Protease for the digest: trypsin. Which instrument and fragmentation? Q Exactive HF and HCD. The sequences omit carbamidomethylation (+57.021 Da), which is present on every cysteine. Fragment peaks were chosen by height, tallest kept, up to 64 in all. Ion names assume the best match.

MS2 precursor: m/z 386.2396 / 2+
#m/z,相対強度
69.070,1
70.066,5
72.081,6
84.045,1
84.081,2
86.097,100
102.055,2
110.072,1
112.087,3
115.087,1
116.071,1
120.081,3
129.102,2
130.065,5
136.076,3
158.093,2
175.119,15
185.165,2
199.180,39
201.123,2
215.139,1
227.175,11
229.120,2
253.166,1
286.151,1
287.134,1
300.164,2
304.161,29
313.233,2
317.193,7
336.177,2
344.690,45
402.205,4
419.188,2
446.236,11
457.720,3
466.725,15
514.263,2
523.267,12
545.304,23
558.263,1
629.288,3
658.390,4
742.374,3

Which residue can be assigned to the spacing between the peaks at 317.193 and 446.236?
The match is glutamate (E): gap 129.043, residue mass 129.043.

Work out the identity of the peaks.
175.119 = y1 | 317.193 = y3 | 446.236 = y4 | 545.304 = y5 | 658.390 = y6 | 227.175 = b2 | 158.093 = y1-NH3 | 300.164 = y3-NH3 | 199.180 = a2 | 201.123 = int. VE-CO | 229.120 = int. VE | 72.081 = immonium V | 84.045 = immonium E-H2O | 86.097 = immonium L/I | 102.055 = immonium E | 112.087 = immonium R-NH3

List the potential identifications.
1. LLVEAAR (prob. 0.99)

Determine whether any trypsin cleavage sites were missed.
Missed cleavages: none.